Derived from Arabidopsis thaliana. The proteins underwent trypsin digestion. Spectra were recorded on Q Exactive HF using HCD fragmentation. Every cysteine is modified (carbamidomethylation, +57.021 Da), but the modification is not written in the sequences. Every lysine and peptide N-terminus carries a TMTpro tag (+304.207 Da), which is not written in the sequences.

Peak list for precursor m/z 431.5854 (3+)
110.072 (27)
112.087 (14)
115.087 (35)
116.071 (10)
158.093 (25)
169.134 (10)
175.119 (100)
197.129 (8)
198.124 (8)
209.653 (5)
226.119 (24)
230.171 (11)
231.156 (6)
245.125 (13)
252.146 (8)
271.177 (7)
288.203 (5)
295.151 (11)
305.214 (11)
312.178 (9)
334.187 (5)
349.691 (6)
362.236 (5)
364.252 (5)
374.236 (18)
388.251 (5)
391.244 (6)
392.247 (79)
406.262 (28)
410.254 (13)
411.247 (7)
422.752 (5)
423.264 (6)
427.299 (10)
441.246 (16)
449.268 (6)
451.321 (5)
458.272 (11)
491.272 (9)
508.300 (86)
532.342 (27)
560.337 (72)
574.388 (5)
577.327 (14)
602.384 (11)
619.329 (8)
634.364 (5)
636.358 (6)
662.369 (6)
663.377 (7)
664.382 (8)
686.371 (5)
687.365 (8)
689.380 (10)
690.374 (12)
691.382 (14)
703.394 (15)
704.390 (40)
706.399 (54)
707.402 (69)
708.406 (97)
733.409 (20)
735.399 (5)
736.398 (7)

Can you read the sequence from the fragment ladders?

Precursor m/z = 431.5854, charge = 3+, neutral mass = 1291.734 Da.

y ladder (C-terminus first), start = water + proton (19.018):
y1 175.119: +156.101 = R
y2 312.178: +137.059 = H
y3 411.247: +99.069 = V
y4 508.300: +97.053 = P
y5 636.358: +128.058 = Q
y6 733.409: +97.051 = P
Step from the final y ion to the whole peptide (MH+): 559.33 = an unread stretch

b series, N-terminal residue first, counted from a proton (1.007):
b1 392.247: +391.240 = S with the terminal +304.21
b3 560.337: +168.090 = perhaps A + P (order unknown)

That gives S<168.090>PQPVHR; these steps do not settle the rest.

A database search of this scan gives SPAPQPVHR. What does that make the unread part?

Gap 168.090 -> PA (168.090)
Total: 1291.732 Da calculated, 1291.734 Da from the precursor.

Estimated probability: 0.99
Annotation: 175.119: y1; 508.300: y4; 392.247: b1; 560.337: b3; 110.072: Imm-H; 532.342: a3; 158.093: y1-NH3; 226.119: internal PQ; 733.409: y6; 112.087: Imm-R-NH3; 295.151: y2-NH3; 305.214: tag ion; 169.134: internal PV-CO; 491.272: y4-NH3; 312.178: y2; 198.124: internal PQ-CO; 619.329: y5-NH3; 197.129: internal PV; 411.247: y3; 636.358: y5; 364.252: a1; 334.187: internal PVH